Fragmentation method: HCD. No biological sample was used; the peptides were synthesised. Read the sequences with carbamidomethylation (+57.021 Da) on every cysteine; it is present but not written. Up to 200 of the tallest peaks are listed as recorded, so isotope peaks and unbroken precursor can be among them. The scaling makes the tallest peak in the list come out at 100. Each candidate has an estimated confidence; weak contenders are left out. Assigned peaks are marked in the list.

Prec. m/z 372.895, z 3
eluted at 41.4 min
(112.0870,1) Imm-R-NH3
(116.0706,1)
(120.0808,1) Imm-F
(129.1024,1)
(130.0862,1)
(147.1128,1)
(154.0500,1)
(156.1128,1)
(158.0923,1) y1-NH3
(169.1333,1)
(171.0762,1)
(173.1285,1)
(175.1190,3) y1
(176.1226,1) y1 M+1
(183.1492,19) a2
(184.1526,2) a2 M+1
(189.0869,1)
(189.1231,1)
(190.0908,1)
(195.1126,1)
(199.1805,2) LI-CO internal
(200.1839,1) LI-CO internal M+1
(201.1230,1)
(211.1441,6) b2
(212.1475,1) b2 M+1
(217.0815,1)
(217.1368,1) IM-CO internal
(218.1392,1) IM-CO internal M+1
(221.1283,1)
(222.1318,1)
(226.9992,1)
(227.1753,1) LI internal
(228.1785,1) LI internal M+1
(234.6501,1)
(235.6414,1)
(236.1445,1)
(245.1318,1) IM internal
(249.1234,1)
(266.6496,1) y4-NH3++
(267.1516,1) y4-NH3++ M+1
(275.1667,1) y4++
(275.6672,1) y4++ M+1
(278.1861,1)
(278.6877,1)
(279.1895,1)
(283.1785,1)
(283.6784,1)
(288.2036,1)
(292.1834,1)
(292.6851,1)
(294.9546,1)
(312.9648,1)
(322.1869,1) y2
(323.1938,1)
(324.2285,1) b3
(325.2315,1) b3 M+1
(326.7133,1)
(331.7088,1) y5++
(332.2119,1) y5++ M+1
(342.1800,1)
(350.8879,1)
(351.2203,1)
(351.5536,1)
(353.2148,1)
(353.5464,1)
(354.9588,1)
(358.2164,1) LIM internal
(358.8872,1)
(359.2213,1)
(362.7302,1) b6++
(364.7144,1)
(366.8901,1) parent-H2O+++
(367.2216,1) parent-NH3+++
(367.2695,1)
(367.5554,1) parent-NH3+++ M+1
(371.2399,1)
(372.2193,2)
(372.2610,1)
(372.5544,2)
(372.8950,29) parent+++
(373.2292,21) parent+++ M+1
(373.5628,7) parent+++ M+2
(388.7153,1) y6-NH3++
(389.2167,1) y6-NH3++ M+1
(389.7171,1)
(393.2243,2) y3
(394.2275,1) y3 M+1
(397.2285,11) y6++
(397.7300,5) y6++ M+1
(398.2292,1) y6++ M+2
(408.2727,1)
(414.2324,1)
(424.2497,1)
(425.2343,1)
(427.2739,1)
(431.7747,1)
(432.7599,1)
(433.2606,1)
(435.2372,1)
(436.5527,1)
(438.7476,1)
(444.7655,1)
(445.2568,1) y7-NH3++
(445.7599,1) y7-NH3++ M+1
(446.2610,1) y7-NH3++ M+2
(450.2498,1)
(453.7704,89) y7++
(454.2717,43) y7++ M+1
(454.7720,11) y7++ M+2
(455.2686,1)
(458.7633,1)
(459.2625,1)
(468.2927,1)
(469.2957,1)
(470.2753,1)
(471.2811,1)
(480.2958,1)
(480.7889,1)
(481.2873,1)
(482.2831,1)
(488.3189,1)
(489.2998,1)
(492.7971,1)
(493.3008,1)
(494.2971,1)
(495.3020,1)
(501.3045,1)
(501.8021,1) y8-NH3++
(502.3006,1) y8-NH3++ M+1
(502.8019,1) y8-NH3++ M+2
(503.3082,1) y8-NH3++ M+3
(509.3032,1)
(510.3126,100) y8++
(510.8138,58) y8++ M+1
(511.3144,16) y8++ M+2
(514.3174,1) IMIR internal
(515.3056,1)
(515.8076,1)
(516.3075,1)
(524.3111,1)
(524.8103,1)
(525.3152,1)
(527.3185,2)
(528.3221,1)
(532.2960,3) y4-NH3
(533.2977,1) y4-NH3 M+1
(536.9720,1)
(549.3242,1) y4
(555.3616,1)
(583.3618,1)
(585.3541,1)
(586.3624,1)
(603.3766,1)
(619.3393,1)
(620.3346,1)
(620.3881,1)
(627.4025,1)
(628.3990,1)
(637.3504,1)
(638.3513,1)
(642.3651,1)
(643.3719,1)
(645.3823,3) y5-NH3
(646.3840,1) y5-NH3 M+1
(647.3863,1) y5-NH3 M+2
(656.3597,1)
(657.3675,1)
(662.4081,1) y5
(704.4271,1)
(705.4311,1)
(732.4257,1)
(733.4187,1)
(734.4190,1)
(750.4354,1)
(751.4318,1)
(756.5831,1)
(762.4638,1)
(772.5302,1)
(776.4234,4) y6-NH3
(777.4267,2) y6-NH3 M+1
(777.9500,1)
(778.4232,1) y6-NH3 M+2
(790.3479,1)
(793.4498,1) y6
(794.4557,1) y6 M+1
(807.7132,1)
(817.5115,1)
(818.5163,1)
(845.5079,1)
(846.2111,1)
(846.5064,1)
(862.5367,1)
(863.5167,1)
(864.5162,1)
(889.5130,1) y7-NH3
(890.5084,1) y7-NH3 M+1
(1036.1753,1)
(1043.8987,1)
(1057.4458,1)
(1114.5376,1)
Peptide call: PLIMIRAFR
Match probability: 99%
PTMs: none; Molecular formula: C52H89N15O10S; Theoretical neutral mass: 1115.6638 Da; Cleavages seen: 8 of 8; Precursor neutral mass: 1115.663 Da; Order taken from the database: none